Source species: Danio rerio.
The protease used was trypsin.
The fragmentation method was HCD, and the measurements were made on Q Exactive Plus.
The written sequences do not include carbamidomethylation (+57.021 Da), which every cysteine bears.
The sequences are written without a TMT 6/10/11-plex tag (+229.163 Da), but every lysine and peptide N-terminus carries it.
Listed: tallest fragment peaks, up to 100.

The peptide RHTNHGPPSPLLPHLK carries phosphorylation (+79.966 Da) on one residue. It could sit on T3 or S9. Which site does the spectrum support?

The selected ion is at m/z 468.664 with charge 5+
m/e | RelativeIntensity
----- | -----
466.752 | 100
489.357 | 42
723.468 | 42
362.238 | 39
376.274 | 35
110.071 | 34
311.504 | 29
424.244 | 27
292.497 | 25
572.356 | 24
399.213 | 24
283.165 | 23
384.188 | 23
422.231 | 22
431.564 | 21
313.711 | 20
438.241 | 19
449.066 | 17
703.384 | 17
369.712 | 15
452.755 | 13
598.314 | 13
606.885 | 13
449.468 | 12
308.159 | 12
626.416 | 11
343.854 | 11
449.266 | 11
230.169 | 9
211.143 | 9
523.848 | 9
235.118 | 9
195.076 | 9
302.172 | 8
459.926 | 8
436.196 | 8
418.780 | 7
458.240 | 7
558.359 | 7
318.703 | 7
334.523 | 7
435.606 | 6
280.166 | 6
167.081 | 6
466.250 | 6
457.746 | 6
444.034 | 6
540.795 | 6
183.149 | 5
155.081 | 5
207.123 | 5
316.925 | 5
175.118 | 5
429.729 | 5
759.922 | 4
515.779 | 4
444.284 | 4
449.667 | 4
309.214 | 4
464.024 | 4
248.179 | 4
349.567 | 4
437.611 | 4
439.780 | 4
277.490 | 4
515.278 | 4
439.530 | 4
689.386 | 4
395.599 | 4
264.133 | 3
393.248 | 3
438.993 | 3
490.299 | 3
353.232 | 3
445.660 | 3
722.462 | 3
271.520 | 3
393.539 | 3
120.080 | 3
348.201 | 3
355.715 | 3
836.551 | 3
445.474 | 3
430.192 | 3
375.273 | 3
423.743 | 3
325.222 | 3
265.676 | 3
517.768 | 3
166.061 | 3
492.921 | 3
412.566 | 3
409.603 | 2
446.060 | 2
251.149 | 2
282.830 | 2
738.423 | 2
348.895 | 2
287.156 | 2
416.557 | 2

Placement on S9 fits b5+++ at 292.497, b6+++ at 311.504 and b6++ at 466.752; placement on T3 does not. The modification resides on S9; written in full, RHTNHGPPS(ph)PLLPHLK.

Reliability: 99%
Peaks accounted for: 110.071 imm(H); 155.081 internal GP; 183.149 internal PL-CO; 207.123 internal PH-CO; 211.143 internal PL; 230.169 cleaved tag; 235.118 internal PH; 251.149 internal HL; 292.497 b5+++; 311.504 b6+++; 313.711 y3++; 343.854 b7+++; 348.201 internal LPH; 349.567 y7+++; 362.238 y4++; 369.712 b4++; 376.274 y1; 418.780 y5++; 429.729 b5-NH3++; 438.241 b5++; 449.066 prec-H3PO4^5; 449.266 prec-H3PO4^5 isotope; 449.468 prec-H3PO4^5 2nd isotope; 449.667 prec-H3PO4^5 3rd isotope; 457.746 b6-H2O++; 458.240 b6-NH3++; 466.752 b6++; 489.357 y2; 515.278 b7++; 515.779 b7++ isotope; 523.848 y7++; 558.359 y8-H3PO4++; 598.314 b9-H3PO4++; 606.885 y9-H3PO4++; 626.416 y3; 703.384 b11-H3PO4++; 723.468 y4; 738.423 b4; 759.922 b12-H3PO4++; 836.551 y5